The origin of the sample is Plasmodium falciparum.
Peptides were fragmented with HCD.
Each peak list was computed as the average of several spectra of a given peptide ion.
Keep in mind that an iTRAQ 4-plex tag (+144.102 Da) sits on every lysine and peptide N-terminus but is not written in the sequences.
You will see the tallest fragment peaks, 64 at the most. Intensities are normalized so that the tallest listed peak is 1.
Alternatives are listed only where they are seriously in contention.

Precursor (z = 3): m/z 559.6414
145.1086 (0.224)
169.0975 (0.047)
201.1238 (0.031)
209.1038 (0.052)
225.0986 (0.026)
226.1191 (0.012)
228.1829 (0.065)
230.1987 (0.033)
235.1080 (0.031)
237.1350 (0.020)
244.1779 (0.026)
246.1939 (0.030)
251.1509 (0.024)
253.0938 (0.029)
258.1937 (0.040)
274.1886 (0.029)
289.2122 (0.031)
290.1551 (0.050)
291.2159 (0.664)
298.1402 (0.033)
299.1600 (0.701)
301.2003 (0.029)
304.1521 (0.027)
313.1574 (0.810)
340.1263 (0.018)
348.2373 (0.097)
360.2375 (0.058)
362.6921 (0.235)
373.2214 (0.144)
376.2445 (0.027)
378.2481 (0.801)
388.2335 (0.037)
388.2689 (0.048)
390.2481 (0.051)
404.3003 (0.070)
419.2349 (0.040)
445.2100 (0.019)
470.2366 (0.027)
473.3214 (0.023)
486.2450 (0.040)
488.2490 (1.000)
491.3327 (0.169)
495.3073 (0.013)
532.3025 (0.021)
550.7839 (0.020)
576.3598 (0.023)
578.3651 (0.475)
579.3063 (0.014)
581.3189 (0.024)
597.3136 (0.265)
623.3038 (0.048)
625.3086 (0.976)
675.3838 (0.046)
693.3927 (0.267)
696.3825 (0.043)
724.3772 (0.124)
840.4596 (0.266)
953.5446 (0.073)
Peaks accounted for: y1 +K = 291.2159; y2 +S = 378.2481; y3 +L = 491.3327; y4 +S = 578.3651; y5 +D = 693.3927; y6 +F = 840.4596; y7 +I = 953.5446; b1 +I = 258.1937; b2 +D = 373.2214; b3 +D = 488.2490; b4 +H = 625.3086; b4++ = 313.1574; b5 +V = 724.3772; b5++ = 362.6921; b6++ +I = 419.2349; y1-NH3 = 274.1886; y2-H2O = 360.2375; y3-H2O = 473.3214; y5-H2O = 675.3838; b3-H2O = 470.2366; b4-H2O++ = 304.1521; a1 = 230.1987; a4 = 597.3136; a5 = 696.3825; internal-SL = 201.1238; internal-DH-CO = 225.0986; internal-HV = 237.1350; internal-DH = 253.0938; cleaved tag = 145.1086
Potential peptides:
1) IDDHVIFDSLSK (0.99)
PTMs: only the fixed ones; Chemical formula: C70[13C]6H121N17[15N]2O23; Intensity explained: 80%; Bonds covered: 11 of 11; Order not fixed by the main ion series: none